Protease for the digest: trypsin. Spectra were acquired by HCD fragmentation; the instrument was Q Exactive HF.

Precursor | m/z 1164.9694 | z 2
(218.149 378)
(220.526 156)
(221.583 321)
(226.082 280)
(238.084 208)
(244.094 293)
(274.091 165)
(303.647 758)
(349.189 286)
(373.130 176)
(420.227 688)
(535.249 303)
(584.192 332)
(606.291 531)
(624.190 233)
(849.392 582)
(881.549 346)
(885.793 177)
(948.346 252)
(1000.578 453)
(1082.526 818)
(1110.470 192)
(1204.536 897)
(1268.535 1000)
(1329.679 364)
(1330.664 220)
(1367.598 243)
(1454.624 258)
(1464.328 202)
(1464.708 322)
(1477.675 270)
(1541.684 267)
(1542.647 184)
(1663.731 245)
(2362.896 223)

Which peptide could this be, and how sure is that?
ENENDGESSVGTNM(+15.99)GWADAMAK
Reliability: 99%

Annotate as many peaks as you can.
1268.535 y12, 1204.536 y12-CH4SO, 420.227 y4, 849.392 y8, 606.291 y6, 218.149 y2, 584.192 b5-H2O, 535.249 y5, 244.094 b2, 349.189 y3, 226.082 b2-H2O, 1477.675 y15-CH4SO, 1541.684 y15, 1454.624 y14, 1663.731 y17-CH4SO, 1367.598 y13, 1110.470 y10, 373.130 b3

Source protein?
RRP15-like protein (RRP15, Q9Y3B9, Homo sapiens), residues 77 to 98.

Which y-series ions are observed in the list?
y2, y3, y4, y5, y6, y8, y10, y12, y13, y14 and y15.

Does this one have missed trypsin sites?
Missed cleavages: none.

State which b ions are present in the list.
b2 and b3.